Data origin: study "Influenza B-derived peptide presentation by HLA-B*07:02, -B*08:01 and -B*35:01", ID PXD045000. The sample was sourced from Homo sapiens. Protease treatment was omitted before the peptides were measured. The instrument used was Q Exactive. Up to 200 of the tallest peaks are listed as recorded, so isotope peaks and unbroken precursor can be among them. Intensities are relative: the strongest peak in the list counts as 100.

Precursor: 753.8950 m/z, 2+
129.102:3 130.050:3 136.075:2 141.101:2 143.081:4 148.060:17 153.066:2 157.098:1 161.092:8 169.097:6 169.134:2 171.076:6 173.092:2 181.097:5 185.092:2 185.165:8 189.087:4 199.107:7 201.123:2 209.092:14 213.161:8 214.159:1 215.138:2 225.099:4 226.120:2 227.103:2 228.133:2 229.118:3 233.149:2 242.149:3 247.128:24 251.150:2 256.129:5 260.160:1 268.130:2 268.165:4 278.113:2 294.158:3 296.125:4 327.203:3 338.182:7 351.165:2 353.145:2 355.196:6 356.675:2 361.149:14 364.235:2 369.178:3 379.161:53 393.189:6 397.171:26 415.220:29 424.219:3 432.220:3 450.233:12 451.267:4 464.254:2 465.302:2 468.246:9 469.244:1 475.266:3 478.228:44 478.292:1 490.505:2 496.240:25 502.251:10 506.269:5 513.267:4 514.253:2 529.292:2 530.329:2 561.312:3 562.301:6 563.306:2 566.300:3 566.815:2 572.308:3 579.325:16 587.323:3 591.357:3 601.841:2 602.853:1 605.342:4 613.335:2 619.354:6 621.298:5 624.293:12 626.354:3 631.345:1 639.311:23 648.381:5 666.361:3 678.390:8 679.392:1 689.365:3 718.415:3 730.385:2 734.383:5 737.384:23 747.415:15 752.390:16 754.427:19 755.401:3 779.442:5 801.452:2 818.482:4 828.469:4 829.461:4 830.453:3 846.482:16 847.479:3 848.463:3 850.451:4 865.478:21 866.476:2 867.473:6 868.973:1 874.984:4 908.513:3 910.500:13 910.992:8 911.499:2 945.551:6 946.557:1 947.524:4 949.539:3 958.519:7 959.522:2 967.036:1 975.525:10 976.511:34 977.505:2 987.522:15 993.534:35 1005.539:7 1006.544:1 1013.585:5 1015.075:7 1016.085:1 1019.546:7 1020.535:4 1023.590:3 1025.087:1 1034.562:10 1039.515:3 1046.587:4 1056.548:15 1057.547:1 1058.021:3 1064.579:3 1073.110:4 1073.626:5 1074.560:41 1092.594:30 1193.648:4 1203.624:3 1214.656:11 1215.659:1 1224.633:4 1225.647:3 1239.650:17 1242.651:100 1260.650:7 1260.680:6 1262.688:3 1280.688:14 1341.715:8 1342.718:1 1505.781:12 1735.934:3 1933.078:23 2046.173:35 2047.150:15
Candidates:
- EPSTVQILHSPAVE, near certain
Molecular formula: C66H107N17O23; Calculated monoisotopic mass: 1505.7726 Da; Precursor error: +1.9 ppm; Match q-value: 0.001; Organism: Homo sapiens; Residues the ladder does not order: P11-A12
Fragment ions: 1242.651 b12-H2O, 1074.560 b10-H2O, 993.534 y9, 976.511 y9-NH3, 1092.594 y10, 415.220 y4, 397.171 b4-H2O, 496.240 b5-H2O, 247.128 y2, 639.311 y6, 737.384 b7-H2O, 865.478 y8, 148.060 y1, 987.522 b9-H2O, 209.092 b2-H2O, 1280.688 y12, 624.293 b6-H2O, 502.251 y5, 975.525 y9-H2O, 161.092 internal-ST-CO, 1341.715 b13-H2O, 1005.539 b9, 199.107 a2, 338.182 internal-LHS, 1260.650 b12, 169.097 internal-PA, 393.189 internal-HSPA, 355.196 internal-SPAV, 171.076 internal-ST-H2O, 256.129 internal-SPA, 621.298 y6-H2O, 734.383 y7-H2O, 189.087 internal-ST, 850.451 b8-H2O, 451.267 internal-ILHS, 1193.648 y11, 225.099 internal-HS, 296.125 b3-H2O, 513.267 internal-PSTVQ, 268.165 internal-PAV, 229.118 y2-H2O, 130.050 y1-H2O, 626.354 internal-PSTVQI, 242.149 internal-QI, 689.365 y13++, 1262.688 y12-H2O, 514.253 b5, 364.235 internal-ILH, 185.092 internal-PS, 141.101 internal-PA-CO, 201.123 internal-TV, 228.133 internal-VQ, 251.150 internal-LH, 227.103 b2, 866.476 y8 M+1, 1342.718 b13-H2O M+1, 157.098 internal-PS-CO, 1006.544 b9 M+1